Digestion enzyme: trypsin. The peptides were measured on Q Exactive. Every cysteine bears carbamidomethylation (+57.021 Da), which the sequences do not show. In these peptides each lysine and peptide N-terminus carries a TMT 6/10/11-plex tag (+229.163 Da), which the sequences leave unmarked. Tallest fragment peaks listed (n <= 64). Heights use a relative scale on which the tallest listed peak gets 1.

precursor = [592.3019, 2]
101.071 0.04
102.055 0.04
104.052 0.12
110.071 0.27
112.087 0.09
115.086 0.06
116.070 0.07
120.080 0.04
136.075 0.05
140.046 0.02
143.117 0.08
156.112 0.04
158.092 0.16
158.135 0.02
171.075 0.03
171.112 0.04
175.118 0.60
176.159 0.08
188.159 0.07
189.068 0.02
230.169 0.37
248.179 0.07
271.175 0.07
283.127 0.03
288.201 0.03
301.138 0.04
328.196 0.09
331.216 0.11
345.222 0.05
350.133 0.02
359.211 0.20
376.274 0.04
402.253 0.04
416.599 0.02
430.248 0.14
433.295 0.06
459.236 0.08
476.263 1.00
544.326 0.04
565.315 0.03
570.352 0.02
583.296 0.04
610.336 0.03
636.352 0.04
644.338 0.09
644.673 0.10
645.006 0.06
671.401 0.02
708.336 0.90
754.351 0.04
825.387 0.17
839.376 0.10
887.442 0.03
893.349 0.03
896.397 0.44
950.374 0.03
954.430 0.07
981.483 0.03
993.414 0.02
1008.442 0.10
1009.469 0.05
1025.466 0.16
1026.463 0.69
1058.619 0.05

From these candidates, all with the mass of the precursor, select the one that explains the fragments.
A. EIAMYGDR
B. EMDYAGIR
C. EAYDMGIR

C, namely EAYDMGIR. Matched b and y ions by option: 4 for A, 8 for B and 11 for C.

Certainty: secure
Marked peaks:
102.055 → Imm-E
104.052 → Imm-M
112.087 → Imm-R-NH3
136.075 → Imm-Y
143.117 → internal GI-CO
158.092 → y1-NH3
171.112 → internal GI
175.118 → y1
189.068 → internal MG
230.169 → cleaved tag
271.175 → y2-NH3
288.201 → y2
328.196 → y3-NH3
331.216 → a1
345.222 → y3
350.133 → internal AYD
359.211 → b1
402.253 → a2
430.248 → b2
459.236 → y4-NH3
476.263 → y4
565.315 → a3
583.296 → precursor-H2O++
708.336 → b4
754.351 → y6
825.387 → y7
839.376 → b5
896.397 → b6